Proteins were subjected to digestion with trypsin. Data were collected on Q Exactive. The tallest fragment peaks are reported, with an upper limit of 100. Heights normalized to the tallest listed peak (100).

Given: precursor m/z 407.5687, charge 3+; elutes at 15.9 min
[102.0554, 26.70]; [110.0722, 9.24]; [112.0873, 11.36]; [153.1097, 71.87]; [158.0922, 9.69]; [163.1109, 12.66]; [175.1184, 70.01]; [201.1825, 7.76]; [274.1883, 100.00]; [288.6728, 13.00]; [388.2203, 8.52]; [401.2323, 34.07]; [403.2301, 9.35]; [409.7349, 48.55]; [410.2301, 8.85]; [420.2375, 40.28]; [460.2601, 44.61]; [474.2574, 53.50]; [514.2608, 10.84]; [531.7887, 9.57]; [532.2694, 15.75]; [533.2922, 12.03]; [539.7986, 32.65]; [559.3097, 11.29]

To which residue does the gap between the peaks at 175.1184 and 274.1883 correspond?
The separation is 99.0699, consistent with valine (V) at residue mass 99.0684.

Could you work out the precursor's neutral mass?
1219.684 Da = 3 × (m/z − 1.00728).

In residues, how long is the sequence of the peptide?
7 residues in total.

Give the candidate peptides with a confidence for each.
(itraq8)-DRLEEVR - 0.99

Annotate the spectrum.
m/z 102.0554: immonium E
m/z 112.0873: immonium R-NH3
m/z 158.0922: y1-NH3
m/z 175.1184: y1
m/z 274.1883: y2
m/z 288.6728: b2^2+
m/z 401.2323: y6^2+
m/z 403.2301: y3
m/z 409.7349: b4^2+
m/z 420.2375: b1
m/z 474.2574: b5^2+
m/z 514.2608: y4-H2O
m/z 532.2694: y4
m/z 559.3097: b2-NH3